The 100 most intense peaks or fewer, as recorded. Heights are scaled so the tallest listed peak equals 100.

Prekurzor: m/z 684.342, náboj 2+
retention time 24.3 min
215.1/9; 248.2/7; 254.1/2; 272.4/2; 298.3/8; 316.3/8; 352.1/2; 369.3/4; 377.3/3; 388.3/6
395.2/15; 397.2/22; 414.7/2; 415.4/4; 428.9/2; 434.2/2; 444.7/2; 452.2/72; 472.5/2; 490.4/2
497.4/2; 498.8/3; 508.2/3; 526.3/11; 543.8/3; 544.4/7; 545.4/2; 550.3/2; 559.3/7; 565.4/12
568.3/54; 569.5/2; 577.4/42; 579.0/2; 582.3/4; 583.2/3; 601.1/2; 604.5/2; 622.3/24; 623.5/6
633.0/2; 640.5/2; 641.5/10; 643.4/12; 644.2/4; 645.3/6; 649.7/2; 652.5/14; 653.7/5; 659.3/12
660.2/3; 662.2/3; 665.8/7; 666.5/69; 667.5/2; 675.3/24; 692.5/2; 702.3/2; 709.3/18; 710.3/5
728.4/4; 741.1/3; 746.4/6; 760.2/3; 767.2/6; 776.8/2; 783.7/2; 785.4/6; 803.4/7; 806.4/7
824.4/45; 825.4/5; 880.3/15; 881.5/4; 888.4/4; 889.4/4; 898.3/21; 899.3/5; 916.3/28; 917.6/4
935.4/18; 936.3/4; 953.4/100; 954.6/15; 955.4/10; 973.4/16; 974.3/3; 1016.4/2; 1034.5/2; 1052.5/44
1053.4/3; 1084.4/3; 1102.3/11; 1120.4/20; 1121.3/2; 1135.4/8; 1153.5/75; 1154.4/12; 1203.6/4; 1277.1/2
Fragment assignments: y9 at 953.4, y11 at 1153.5, y4 at 452.2, y11-H2O 2+ at 568.3, y8 at 824.4, y10 at 1052.5, y11 2+ at 577.4, b9 at 916.3, y6 at 622.3, precursor-H2O 2+ at 675.3, b4-H2O at 397.2, b11 at 1120.4, y7 at 709.3, y9-H2O at 935.4, b10 at 973.4, y3 at 395.2, y11 M+1 at 1154.4, y5 at 565.4, b6 at 659.3, b5-H2O at 526.3, b2 at 215.1, b3-H2O at 298.3, y11-H2O at 1135.4, b3 at 316.3, b8 at 803.4, y2 at 248.2, y8-H2O at 806.4, b8-H2O at 785.4, b7 at 746.4, y8 M+1 at 825.4, y7 M+1 at 710.3, b7-H2O at 728.4, b12-H2O at 1203.6, b10 M+1 at 974.3, y10 M+1 at 1053.4, b6 M+1 at 660.2, y4-H2O at 434.2, y10-H2O at 1034.5, b11 M+1 at 1121.3
Candidate sequences:
1) TLTVEDSGIGM(ox)TK, probability 99%
PTMs: oxidation on M11
Matched intensity: 69%
Bonds covered: 10 of 12
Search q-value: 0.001
From protein: Heat shock protein 83 (HSP83, P12861)
Residues: 73-85
Protein's organism: Trypanosoma brucei

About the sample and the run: The sample analysed here came from Trypanosoma brucei. The digesting enzyme was trypsin. How were the spectra acquired? On LTQ Orbitrap, using CID. Fragment tolerance: 0.5 m/z.